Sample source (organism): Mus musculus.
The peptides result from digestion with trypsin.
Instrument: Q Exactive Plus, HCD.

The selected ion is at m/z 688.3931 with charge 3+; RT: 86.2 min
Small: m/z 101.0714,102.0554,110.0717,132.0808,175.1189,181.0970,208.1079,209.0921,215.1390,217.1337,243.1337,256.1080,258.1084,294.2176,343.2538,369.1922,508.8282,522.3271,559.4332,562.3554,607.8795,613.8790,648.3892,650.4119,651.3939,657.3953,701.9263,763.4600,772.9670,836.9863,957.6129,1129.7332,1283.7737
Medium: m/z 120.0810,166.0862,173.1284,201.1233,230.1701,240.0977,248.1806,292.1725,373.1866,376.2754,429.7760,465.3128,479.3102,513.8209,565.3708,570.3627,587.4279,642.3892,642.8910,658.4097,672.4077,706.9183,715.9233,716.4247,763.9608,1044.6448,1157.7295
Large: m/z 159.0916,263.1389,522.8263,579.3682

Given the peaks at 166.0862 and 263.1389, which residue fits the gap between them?
Difference 97.0527, in line with proline (P) (residue mass 97.0528).

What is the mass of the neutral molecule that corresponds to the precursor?
2062.157 Da; that is (m/z − 1.00728) times 3.

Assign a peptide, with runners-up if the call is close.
{"[TMT6plex]-K[TMT6plex]PSSVSLWSLEQPF": 0.90}

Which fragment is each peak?
101.0714 is imm(Q) | 102.0554 is imm(E) | 120.0810 is imm(F) | 159.0916 is imm(W) | 166.0862 is y1+ | 173.1284 is int. SL-CO | 201.1233 is int. SL | 215.1390 is int. LE-CO | 230.1701 is tag ion | 240.0977 is int. EQ-H2O | 243.1337 is int. LE | 258.1084 is int. EQ | 263.1389 is y2+ | 294.2176 is b1++ | 373.1866 is y3-H2O+ | 429.7760 is b4++ | 479.3102 is b5++ | 513.8209 is b6-H2O++ | 522.8263 is b6++ | 559.4332 is a1+ | 570.3627 is b7-H2O++ | 579.3682 is b7++ | 587.4279 is b1+ | 672.4077 is b8++ | 706.9183 is b9-H2O++ | 715.9233 is b9++ | 716.4247 is b9++ iso1 | 763.4600 is b10-H2O++ | 763.9608 is b10-H2O++ iso1 | 836.9863 is b11++ | 957.6129 is b5+ | 1044.6448 is b6+ | 1129.7332 is a7+ | 1157.7295 is b7+

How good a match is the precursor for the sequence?
Compared with the calculated m/z (688.3908), the error amounts to +3.4 ppm.

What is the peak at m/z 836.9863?
Ion b11++ is the peak at m/z 836.9863: the first 11 residues (KPSSVSLWSLE), charge 2+.